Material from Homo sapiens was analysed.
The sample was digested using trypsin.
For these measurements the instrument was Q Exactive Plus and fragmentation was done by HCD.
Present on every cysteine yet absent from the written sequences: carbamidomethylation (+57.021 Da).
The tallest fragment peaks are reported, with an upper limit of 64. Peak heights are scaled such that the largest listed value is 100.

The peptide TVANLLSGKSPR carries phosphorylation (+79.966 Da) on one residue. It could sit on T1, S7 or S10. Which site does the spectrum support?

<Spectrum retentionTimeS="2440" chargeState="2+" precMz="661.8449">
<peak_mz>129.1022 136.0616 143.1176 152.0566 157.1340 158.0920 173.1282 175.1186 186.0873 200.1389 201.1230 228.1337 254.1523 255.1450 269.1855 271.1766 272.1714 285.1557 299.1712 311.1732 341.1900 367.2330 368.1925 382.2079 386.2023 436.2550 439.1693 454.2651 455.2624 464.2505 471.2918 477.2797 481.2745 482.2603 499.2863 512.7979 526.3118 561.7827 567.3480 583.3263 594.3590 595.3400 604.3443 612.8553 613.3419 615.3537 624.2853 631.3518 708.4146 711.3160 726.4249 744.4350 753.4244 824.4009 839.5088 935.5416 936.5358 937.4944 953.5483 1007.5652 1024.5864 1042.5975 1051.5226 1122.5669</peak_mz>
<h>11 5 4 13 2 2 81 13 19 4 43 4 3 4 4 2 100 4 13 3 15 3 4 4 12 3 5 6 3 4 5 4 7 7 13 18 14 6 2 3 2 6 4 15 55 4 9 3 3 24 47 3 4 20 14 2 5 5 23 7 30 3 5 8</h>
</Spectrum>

The site that agrees with y3 at 439.1693 and y5 at 624.2853 is S10 and not S7. Modification at S10 explains b2 at 201.1230, y6 at 711.3160 and y7 at 824.4009; modification at T1 does not. It is on S10, making the peptide TVANLLSGKS(+79.97)PR.

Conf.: confident
Matched peaks: 175.1186 -> y1, 272.1714 -> y2, 439.1693 -> y3, 624.2853 -> y5, 711.3160 -> y6, 824.4009 -> y7, 1122.5669 -> y10, 561.7827 -> y10++, 201.1230 -> b2, 386.2023 -> b4, 499.2863 -> b5, 1051.5226 -> b10, 158.0920 -> y1-NH3, 255.1450 -> y2-NH3, 341.1900 -> y3-H3PO4, 526.3118 -> y5-H3PO4, 613.3419 -> y6-H3PO4, 726.4249 -> y7-H3PO4, 839.5088 -> y8-H3PO4, 1024.5864 -> y10-H3PO4, 512.7979 -> y10-H3PO4++, 254.1523 -> b3-H2O, 368.1925 -> b4-H2O, 481.2745 -> b5-H2O, 482.2603 -> b5-NH3, 594.3590 -> b6-H2O, 595.3400 -> b6-NH3, 953.5483 -> b10-H3PO4, 173.1282 -> a2, 471.2918 -> a5, 612.8553 -> p-H3PO4++, 186.0873 -> AN internal, 200.1389 -> NL-CO internal, 228.1337 -> NL internal, 285.1557 -> VAN internal, 299.1712 -> ANL internal